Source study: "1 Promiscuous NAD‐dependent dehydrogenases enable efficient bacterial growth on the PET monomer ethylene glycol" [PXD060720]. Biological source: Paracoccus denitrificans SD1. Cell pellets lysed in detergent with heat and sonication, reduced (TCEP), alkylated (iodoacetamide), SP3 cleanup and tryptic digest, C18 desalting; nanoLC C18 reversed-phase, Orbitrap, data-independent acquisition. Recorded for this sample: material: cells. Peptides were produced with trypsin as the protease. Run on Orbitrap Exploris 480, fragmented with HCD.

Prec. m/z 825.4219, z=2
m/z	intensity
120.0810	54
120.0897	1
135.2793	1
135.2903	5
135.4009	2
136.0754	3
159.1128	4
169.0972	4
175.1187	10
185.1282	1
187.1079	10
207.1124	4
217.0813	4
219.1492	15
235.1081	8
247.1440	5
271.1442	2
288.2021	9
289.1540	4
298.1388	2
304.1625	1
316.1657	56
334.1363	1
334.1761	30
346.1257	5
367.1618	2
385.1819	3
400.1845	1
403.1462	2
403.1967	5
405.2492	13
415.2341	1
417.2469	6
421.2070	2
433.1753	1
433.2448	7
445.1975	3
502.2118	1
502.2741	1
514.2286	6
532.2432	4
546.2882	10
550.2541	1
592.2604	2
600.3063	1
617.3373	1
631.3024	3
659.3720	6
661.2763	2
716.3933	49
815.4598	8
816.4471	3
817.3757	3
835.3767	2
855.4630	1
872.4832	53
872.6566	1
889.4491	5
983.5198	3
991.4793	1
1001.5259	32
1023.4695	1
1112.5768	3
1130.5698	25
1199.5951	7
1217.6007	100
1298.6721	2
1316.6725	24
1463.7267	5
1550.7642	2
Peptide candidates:
1) VSFVSEEGVGLEELR (99%)
Modified residues: none; Molecular formula: C72H116N18O26; Calculated mass: 1648.8308 Da; Mass error: -1.0 ppm; Explained intensity: 89%; Cleavages seen: 14 of 14; Protein match: Formyltetrahydrofolate deformylase (purU, A1B5A6); Residues: 49-63; Measured neutral mass: 1648.829 Da
Matched peaks:
ion	m/z
F immonium	120.0810
a2	159.1128
b2-H2O	169.0972
y1	175.1187
b2	187.1079
int. SF-CO	207.1124
int. SE	217.0813
int. FV-CO	219.1492
int. SF	235.1081
int. FV	247.1440
y2	288.2021
b3-H2O	316.1657
b3	334.1761
int. SEE	346.1257
int. SEEG	403.1462
a4	405.2492
b4-H2O	415.2341
y3	417.2469
int. SFVS	421.2070
b4	433.2448
y4	546.2882
b6-H2O	631.3024
y5	659.3720
y6	716.3933
y7	815.4598
b8-H2O	817.3757
b8	835.3767
y8-NH3	855.4630
y8	872.4832
y9-H2O	983.5198
b10	991.4793
y9	1001.5259
y10	1130.5698
y11-H2O	1199.5951
y11	1217.6007
y12	1316.6725
y13	1463.7267
y14	1550.7642